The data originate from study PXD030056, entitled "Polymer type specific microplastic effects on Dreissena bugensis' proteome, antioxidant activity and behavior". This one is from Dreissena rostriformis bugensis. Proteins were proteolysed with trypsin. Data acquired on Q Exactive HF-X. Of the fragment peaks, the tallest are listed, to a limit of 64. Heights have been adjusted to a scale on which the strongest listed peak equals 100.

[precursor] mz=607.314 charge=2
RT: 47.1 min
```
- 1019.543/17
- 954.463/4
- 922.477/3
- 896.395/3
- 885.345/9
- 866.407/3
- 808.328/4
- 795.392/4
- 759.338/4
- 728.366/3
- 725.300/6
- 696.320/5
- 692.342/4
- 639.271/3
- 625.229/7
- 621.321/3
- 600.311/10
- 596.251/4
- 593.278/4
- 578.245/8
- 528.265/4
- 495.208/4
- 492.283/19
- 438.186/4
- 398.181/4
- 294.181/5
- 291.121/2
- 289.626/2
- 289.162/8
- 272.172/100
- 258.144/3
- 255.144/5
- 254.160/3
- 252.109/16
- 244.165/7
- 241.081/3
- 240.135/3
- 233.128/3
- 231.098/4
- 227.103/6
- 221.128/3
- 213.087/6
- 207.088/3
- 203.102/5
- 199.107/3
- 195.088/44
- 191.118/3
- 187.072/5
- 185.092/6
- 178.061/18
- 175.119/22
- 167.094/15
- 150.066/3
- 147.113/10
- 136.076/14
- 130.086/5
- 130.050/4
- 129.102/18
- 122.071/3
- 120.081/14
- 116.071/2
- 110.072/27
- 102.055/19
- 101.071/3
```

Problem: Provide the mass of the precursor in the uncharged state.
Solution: M = (m/z − 1.00728) × 2 = 1212.613 Da.

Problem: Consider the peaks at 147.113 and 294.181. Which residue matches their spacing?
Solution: It works out to 147.068, which fits phenylalanine (F) (residue mass 147.068).

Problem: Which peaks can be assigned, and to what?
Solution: 195.088 is b2 | 110.072 is immonium H | 102.055 is immonium E | 492.283 is y4 | 129.102 is y1-H2O | 1019.543 is y9 | 167.094 is a2 | 120.081 is immonium F | 147.113 is y1 | 294.181 is y2 | 130.086 is y1-NH3 | 528.265 is int(PSTIE) | 922.477 is y8 | 621.321 is y5

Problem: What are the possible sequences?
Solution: GHPSTIEPTFK
Match confidence: 99%

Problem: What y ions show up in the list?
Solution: y1, y2, y4, y5, y8 and y9.

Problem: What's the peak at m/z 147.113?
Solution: m/z 147.113 = y1; the last residue (K), charge 1+.